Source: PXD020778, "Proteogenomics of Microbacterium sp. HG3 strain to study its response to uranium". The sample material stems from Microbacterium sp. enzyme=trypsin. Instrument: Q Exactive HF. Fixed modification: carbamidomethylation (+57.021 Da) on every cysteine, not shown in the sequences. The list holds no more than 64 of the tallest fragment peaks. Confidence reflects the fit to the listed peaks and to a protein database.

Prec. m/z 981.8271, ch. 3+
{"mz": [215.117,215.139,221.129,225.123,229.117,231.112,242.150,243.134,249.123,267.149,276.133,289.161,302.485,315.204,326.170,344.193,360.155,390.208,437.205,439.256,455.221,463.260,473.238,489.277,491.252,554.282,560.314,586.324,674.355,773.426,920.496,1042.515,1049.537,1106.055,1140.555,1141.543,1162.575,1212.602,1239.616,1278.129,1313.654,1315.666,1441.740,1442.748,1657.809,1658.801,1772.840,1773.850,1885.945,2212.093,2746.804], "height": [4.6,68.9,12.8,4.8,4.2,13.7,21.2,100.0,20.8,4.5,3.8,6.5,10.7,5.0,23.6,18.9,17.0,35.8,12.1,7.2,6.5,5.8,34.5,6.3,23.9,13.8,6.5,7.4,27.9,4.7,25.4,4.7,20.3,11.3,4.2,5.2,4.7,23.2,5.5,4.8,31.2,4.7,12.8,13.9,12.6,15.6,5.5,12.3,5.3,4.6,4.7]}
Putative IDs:
1) IQ[Deamidated]FTIEPLDLDSEKTYEFVNAVTGGR (uncertain)
Fragment annotation:
| m/z | ion |
|---|---|
| 215.12 | y2-17 |
| 215.14 | a2 |
| 221.13 | int(FT-28) |
| 225.12 | b2-18 |
| 229.12 | int(LD) |
| 231.11 | int(FT-18) |
| 243.13 | b2 |
| 249.12 | int(FT) |
| 289.16 | y3 |
| 326.17 | int(PLD) |
| 390.21 | b3 |
| 439.26 | int(PLDL) |
| 473.24 | b4-18 |
| 489.28 | y5 |
| 491.25 | b4 |
| 554.28 | int(PLDLD) |
| 560.31 | y6 |
| 586.32 | b5-18 |
| 674.36 | y7 |
| 773.43 | y8 |
| 920.50 | y9 |
| 1049.54 | y10 |
| 1106.06 | y20^2+ |
| 1212.60 | y11 |
| 1313.65 | y12 |
| 1441.74 | y13 |
| 1442.75 | y13 isotope |
| 1657.81 | y15 |
| 1658.80 | y15 isotope |
| 1772.84 | y16 |
| 1885.95 | y17 |